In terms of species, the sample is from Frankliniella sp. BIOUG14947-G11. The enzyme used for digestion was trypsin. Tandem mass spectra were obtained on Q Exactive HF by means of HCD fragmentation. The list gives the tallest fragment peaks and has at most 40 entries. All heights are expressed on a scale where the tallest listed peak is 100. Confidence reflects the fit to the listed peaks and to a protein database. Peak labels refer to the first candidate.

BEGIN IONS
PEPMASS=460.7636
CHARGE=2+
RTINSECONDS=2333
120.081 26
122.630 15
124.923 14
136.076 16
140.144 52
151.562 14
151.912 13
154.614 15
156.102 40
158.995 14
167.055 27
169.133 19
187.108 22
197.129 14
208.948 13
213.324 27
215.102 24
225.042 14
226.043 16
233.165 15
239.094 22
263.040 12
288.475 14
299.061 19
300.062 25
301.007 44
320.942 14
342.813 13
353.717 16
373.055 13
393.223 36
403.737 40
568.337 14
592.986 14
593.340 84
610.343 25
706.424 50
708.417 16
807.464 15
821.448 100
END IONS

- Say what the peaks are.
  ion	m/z
y3 +FAR	393.223
y4 +K[Lactyl]	593.340
y5 +I	706.424
y5++	353.717
y6 +D	821.448
b2 +VD	215.102
a2	187.108
imm F	120.081

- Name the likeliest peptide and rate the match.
  VDIK[Lactyl]FAR (90%)

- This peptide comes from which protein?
  Vigilin (LOC113201772, A0A6J1RST5, Frankliniella occidentalis), residues 1128 to 1134.

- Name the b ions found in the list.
  b2.

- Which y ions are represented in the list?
  y3, y4, y5 and y6.

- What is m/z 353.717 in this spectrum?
  What appears at m/z 353.717 is y5++, namely the last 5 residues (IKFAR), charge 2+.